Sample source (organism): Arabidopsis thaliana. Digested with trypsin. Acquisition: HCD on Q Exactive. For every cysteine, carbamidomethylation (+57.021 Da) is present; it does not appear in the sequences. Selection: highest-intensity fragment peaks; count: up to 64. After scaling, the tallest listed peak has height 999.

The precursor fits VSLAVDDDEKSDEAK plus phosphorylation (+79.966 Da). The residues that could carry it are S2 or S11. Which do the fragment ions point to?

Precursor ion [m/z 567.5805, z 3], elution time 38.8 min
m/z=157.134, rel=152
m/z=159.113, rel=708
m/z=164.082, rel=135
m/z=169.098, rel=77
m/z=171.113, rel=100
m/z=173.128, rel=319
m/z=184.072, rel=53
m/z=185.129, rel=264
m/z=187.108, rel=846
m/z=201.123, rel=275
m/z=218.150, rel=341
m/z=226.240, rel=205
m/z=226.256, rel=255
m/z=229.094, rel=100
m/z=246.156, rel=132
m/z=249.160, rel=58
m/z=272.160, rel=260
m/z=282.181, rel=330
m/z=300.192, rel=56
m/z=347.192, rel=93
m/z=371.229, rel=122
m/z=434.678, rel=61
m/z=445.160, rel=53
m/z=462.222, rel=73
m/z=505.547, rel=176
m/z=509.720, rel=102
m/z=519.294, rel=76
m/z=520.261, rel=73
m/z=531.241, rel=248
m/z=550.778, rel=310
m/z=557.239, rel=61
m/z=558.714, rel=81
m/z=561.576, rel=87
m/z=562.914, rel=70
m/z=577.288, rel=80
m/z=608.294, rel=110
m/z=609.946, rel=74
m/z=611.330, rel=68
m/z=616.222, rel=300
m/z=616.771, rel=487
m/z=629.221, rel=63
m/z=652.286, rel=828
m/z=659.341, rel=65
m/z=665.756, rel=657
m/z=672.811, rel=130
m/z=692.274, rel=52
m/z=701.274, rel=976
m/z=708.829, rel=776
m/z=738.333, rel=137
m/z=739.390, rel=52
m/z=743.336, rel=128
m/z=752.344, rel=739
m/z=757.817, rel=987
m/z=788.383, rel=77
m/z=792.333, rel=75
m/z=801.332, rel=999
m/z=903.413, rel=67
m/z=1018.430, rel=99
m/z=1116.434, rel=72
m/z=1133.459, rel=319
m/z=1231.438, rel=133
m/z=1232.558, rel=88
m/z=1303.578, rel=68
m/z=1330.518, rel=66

Assigned site S11: VSLAVDDDEKS[Phospho]DEAK. With the modification on S11 there is a fit to b2 at 187.108, y12^2 at 701.274 and y13^2 at 757.817; with it on S2 there is not.

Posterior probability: 99%
Labelled peaks:
- 218.150: y2
- 347.192: y3
- 462.222: y4
- 629.221: y5
- 558.714: y9^2
- 1231.438: y10
- 616.222: y10^2
- 665.756: y11^2
- 701.274: y12^2
- 757.817: y13^2
- 505.547: y13^3
- 801.332: y14^2
- 187.108: b2
- 300.192: b3
- 371.229: b4
- 201.123: y2-NH3
- 531.241: y5-H3PO4
- 659.341: y6-H3PO4
- 788.383: y7-H3PO4
- 434.678: y7-H2O^2
- 903.413: y8-H3PO4
- 1018.430: y9-H3PO4
- 509.720: y9-H3PO4^2
- 1133.459: y10-H3PO4
- 616.771: y11-H3PO4^2
- 652.286: y12-H3PO4^2
- 692.274: y12-H2O^2
- 708.829: y13-H3PO4^2
- 752.344: y14-H3PO4^2
- 792.333: y14-H2O^2
- 169.098: b2-H2O
- 282.181: b3-H2O
- 159.113: a2
- 561.576: precursor-H2O^3
- 157.134: int LA-CO
- 171.113: int AV
- 185.129: int LA
- 272.160: int SLA
- 445.160: int VDDD